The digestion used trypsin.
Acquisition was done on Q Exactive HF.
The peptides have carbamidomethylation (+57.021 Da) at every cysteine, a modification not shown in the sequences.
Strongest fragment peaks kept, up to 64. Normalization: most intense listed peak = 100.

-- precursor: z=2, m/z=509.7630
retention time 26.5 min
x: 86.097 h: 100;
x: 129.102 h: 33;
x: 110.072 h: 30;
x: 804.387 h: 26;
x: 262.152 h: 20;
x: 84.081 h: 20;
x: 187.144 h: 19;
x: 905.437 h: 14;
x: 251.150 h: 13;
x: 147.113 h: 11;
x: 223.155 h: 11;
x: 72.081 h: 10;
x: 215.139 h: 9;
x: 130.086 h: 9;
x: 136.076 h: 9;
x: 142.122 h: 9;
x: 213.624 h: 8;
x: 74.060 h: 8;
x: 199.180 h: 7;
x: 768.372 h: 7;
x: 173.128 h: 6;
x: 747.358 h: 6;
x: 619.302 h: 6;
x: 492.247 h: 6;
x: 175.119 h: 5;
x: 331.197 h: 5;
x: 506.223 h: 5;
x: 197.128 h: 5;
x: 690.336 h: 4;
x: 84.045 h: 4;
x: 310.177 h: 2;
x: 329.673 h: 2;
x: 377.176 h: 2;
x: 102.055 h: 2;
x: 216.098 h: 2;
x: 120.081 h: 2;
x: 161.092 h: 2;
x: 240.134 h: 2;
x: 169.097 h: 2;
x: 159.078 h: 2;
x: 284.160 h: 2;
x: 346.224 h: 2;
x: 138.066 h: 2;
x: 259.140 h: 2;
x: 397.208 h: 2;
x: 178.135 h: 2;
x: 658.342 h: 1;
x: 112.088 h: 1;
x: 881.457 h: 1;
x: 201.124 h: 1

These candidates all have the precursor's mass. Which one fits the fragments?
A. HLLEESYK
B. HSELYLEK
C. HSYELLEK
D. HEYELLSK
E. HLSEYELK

A, that is, HLLEESYK. b and y ion matches: 6 for A, 2 for B, 2 for C, 2 for D and 4 for E.

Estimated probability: 98%
Matched peaks: E-H2O immonium (84.045), K-NH3 immonium (84.081), L/I immonium (86.097), E immonium (102.055), H immonium (110.072), y1-H2O (129.102), y1-NH3 (130.086), Y immonium (136.076), y1 (147.113), a2 (223.155), b2 (251.150), y2 (310.177), b3-H2O (346.224), y3 (397.208), y6 (768.372), y7 (881.457)